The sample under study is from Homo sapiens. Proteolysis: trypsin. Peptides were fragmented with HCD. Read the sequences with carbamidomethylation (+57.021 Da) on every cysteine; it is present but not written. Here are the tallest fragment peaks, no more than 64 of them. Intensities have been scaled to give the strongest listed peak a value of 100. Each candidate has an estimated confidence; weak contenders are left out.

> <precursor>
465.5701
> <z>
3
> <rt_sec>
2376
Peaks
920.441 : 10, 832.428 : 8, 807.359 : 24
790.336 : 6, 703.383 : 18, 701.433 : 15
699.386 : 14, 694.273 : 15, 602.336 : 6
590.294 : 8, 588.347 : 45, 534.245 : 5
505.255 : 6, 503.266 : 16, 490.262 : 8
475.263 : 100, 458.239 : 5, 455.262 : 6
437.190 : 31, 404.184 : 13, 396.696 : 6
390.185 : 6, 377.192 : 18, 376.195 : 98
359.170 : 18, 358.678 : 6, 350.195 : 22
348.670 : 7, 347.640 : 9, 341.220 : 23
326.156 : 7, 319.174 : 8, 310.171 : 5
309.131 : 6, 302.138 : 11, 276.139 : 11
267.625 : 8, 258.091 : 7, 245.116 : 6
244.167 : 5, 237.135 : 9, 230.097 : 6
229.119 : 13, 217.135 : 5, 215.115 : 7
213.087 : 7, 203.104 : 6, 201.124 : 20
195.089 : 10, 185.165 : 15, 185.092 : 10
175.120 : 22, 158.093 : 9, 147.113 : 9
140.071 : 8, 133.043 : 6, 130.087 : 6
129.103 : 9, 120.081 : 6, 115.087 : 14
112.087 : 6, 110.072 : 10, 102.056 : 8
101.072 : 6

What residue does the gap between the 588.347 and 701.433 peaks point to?
The interval measures 113.086 and matches leucine or isoleucine (L/I), residue mass 113.084.

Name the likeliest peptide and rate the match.
GHNQPCLLVGSGR 0.99

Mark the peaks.
| m/z | ion |
|---|---|
| 101.072 | imm. Q |
| 110.072 | imm. H |
| 112.087 | imm. R-NH3 |
| 133.043 | imm. C(cam) |
| 158.093 | y1-NH3 |
| 175.120 | y1 |
| 195.089 | b2 |
| 215.115 | y2-NH3 |
| 230.097 | internal-PC-CO |
| 258.091 | internal-PC |
| 267.625 | b5++ |
| 309.131 | b3 |
| 319.174 | y3 |
| 347.640 | b6++ |
| 359.170 | y4-NH3 |
| 376.195 | y4 |
| 404.184 | b7++ |
| 437.190 | b4 |
| 458.239 | y5-NH3 |
| 475.263 | y5 |
| 534.245 | b5 |
| 588.347 | y6 |
| 694.273 | b6 |
| 701.433 | y7 |
| 790.336 | b7-NH3 |
| 807.359 | b7 |
| 920.441 | b8 |

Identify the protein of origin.
Multifunctional protein CAD (CAD, P27708), residues 275 to 287.